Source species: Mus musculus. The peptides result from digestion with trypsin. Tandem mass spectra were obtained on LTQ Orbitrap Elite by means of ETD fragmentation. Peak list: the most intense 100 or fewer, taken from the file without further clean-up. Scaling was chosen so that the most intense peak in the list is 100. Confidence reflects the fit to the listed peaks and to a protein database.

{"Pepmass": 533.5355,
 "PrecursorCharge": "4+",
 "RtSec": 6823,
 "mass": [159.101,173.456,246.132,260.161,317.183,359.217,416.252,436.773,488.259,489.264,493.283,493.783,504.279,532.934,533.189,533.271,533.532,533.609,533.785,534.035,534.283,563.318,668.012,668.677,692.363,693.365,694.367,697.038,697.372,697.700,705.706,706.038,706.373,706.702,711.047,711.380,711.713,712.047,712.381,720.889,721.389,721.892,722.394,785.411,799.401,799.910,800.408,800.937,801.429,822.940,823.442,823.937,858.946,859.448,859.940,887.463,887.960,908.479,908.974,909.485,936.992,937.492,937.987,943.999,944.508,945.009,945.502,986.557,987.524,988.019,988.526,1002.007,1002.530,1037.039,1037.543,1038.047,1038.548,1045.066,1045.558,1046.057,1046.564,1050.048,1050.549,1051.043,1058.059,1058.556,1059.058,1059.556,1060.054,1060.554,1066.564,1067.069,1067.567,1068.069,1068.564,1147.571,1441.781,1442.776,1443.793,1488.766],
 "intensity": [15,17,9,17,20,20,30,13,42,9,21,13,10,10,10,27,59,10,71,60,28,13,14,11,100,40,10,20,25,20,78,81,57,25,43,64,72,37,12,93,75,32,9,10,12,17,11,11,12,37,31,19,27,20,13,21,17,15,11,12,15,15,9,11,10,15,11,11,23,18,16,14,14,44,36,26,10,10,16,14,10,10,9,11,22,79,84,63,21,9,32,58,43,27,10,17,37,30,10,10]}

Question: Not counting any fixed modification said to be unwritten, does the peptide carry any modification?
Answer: The answer is no.

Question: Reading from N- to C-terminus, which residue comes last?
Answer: Arginine (R)

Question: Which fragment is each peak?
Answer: 504.279: y4, 159.101: z1 +R, 246.132: z2 +S, 359.217: z3 +L, 488.259: z4 +E, 493.283: z8 2+, 720.889: z12 2+, 785.411: z13 2+ +E, 858.946: z14 2+ +F, 908.479: z15 2+ +V, 936.992: z16 2+ +G, 668.012: z17 3+ +E, 260.161: c2 +IE, 317.183: c3 +G, 416.252: c4 +V, 563.318: c5 +F, 1147.571: c10, 1488.766: c13 +EVI, 822.940: c14 2+ +R, 887.463: c15 2+ +E, 943.999: c16 2+ +L, 987.524: c17 2+ +S, 489.264: z4+H, 1441.781: z12+H, 944.508: c8-H, 533.532: prec 4+, 711.047: prec 3+, 493.783: z8 2+ iso1, 533.785: prec 4+ iso1, 534.035: prec 4+ iso2, 534.283: prec 4+ iso3, 711.380: prec 3+ iso1, 711.713: prec 3+ iso2, 712.047: prec 3+ iso3, 721.389: z12 2+ iso1, 721.892: z12 2+ iso2, 722.394: z12 2+ iso3, 823.442: c14 2+ iso1, 823.937: c14 2+ iso2, 859.448: z14 2+ iso1, 887.960: c15 2+ iso1, 908.974: z15 2+ iso1, 937.492: z16 2+ iso1, 937.987: z16 2+ iso2, 988.019: c17 2+ iso1, 988.526: c17 2+ iso2, 1442.776: z12+H iso1

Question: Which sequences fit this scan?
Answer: IEGVFERPSDEVIRELSR (almost certain, 99%)

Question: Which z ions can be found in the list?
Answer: z1, z2, z3, z4, z8, z12, z13, z14, z15, z16 and z17.

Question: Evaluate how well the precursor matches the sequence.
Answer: Calculated m/z: 533.5340; error: +2.8 ppm.

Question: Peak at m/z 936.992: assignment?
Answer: m/z: 936.992 | Ion: z16 2+ | Description: the last 16 residues (GVFERPSDEVIRELSR), charge 2+